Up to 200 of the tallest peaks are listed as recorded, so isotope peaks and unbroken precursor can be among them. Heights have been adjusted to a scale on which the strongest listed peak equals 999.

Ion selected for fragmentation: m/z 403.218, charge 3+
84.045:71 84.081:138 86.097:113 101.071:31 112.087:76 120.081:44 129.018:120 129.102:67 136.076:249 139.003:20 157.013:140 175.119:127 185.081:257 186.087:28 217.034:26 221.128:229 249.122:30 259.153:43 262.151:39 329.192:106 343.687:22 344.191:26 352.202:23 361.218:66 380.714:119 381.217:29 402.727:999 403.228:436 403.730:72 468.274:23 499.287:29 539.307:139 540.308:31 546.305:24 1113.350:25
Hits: {"KAGLEYGQVSR": 0.99}
Theoretical neutral mass: 1206.6357 Da
Intensity explained: 26%
Backbone bonds with an ion: 5 of 10
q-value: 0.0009
Organism: Caulobacter vibrioides
Observed mass: 1206.632 Da
Peak annotations:
imm E-H2O: 84.045
imm K-NH3: 84.081
imm L/I: 86.097
imm Q: 101.071
imm R-NH3: 112.087
b3-H2O^2: 120.081
imm Y: 136.076
y1: 175.119
y2: 262.151
y3-NH3: 344.191
y3: 361.218
b5: 499.287
y5: 546.305

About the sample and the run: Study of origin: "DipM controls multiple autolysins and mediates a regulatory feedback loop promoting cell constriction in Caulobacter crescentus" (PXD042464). Species: Caulobacter vibrioides. Sample details: strain: NA1000 derivative; material: cells; extract: anti-FLAG co-immunoprecipitation after formaldehyde crosslinking. Digestion enzyme: trypsin. Tandem mass spectra were obtained on Q Exactive Plus by means of HCD fragmentation.